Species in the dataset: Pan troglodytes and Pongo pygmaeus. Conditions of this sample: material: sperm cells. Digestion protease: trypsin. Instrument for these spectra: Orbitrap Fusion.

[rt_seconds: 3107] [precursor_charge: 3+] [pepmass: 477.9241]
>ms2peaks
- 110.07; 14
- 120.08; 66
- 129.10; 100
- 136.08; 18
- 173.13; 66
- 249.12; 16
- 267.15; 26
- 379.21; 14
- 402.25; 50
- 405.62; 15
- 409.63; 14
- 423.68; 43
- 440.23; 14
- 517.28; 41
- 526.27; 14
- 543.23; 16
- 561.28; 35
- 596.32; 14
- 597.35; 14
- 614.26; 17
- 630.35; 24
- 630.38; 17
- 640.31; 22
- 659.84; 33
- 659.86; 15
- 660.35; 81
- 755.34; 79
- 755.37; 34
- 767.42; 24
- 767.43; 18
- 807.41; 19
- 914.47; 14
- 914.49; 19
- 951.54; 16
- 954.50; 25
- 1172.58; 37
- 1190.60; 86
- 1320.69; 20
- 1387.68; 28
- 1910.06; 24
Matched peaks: 402.25 is y4, 517.28 is y5, 630.35 is y6, 767.42 is y7, 914.49 is y8, 1190.60 is y10, 659.86 is y11^2, 440.23 is y11^3, 1172.58 is y10-18, 110.07 is imm. H, 120.08 is imm. F
Best match: IKEFFHIDIGGR
Match confidence: secure, 99%
Also possible: nothing close
Mods: none | Formula: C67H102N18O17 | Monoisotopic mass: 1430.7670 Da | Error: -11.6 ppm | Organism: Pan troglodytes | Residues the ladder does not order: E3-F4, I9-R12